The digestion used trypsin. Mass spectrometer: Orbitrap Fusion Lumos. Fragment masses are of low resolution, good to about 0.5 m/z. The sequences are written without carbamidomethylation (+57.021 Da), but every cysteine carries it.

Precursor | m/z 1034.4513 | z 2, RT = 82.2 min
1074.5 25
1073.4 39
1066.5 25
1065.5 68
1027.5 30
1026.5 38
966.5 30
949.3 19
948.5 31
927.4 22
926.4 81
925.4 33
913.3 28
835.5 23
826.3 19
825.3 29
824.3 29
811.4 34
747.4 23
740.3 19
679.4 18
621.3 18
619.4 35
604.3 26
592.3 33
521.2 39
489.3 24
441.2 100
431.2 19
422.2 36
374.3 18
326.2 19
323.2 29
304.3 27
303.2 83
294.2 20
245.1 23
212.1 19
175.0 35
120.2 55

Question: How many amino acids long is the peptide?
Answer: Its length is 18 residues.

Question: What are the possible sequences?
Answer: EDFGFDDGLFTGYDADKR
Chance of being right: 99%

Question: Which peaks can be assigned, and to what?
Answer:
m/z 120.2: imm(F)
m/z 175.0: y1
m/z 245.1: b2
m/z 303.2: y2
m/z 431.2: b4-H2O
m/z 489.3: y4
m/z 604.3: y5
m/z 679.4: y12++
m/z 824.3: y7
m/z 925.4: y8

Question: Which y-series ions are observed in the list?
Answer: y1, y2, y4, y5, y7, y8 and y12.

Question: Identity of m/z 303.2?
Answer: The peak at m/z 303.2 is the ion y2, which here means the last 2 residues (KR), charge 1+.